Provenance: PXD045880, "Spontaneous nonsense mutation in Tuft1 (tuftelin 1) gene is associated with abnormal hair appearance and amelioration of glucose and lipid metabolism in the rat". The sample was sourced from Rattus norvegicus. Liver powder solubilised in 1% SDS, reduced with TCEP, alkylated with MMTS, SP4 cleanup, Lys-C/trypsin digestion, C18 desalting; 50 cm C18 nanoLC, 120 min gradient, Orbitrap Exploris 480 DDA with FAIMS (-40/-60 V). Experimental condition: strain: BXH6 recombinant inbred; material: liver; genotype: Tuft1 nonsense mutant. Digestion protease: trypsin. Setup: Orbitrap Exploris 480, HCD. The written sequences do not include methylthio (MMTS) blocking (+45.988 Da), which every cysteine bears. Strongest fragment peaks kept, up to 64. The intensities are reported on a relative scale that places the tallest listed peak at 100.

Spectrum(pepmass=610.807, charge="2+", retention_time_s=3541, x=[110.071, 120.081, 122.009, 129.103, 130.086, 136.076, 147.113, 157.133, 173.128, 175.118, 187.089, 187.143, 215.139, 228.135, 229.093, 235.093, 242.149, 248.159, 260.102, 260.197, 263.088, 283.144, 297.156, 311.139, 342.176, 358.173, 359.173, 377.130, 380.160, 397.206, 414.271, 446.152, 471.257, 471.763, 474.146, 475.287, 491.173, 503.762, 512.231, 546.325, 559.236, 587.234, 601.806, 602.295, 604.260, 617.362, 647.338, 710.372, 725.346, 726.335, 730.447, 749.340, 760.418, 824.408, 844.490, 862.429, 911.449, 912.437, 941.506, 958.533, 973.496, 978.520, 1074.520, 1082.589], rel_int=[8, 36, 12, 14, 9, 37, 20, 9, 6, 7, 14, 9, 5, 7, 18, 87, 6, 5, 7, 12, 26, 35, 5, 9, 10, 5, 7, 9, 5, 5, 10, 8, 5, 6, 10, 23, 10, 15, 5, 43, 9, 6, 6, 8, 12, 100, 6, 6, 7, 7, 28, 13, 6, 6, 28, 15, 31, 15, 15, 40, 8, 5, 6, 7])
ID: CLNNLAASQLK, probability 0.90
Modifications: only the fixed ones
Formula: C50H89N15O16S2
Theoretical neutral mass: 1219.6053 Da
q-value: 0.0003
Source protein: Peptidyl-prolyl cis-trans isomerase FKBP8 (Fkbp8, Q3B7U9)
Protein positions: 265-275
Protein's organism: Rattus norvegicus
Observed mass: 1219.599 Da
Residues whose order the peaks leave open: C1-L2, S8-Q9
Peak identities:
* 147.113 = y1
* 260.197 = y2
* 475.287 = y4
* 546.325 = y5
* 617.362 = y6
* 730.447 = y7
* 844.490 = y8
* 958.533 = y9
* 263.088 = b2
* 377.130 = b3
* 491.173 = b4
* 604.260 = b5
* 129.103 = y1-H2O
* 130.086 = y1-NH3
* 941.506 = y9-NH3
* 471.257 = y9-NH3²⁺
* 474.146 = b4-NH3
* 587.234 = b5-NH3
* 122.009 = a1
* 235.093 = a2
* 601.806 = precursor-H2O²⁺
* 602.295 = precursor-NH3²⁺
* 228.135 = internal LN
* 229.093 = internal NN
* 242.149 = internal QL
* 342.176 = internal LNN
* 358.173 = internal AASQ
* 471.763 = y9-NH3²⁺+i